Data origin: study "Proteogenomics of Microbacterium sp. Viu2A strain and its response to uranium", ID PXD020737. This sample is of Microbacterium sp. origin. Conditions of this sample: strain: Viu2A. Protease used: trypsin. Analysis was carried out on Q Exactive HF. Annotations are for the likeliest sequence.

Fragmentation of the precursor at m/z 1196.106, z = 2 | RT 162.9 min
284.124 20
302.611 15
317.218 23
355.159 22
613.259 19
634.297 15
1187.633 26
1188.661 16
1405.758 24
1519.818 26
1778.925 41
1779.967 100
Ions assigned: 317.218: y(3)+, 1187.633: y(12)+, 1405.758: y(14)+, 1778.925: y(17)+, 284.124: b(3)+, 355.159: b(4)+, 613.259: b(7)+
Leading candidate: APDASGNPYLAFAAQLMAGLDGIK
Estimated probability: 65%
Other possibilities: APDASGNPYLAFAAQLMAGIDGIK, probability 20%
Leucine and isoleucine cannot be told apart here.
Neutral mass: 2390.197 Da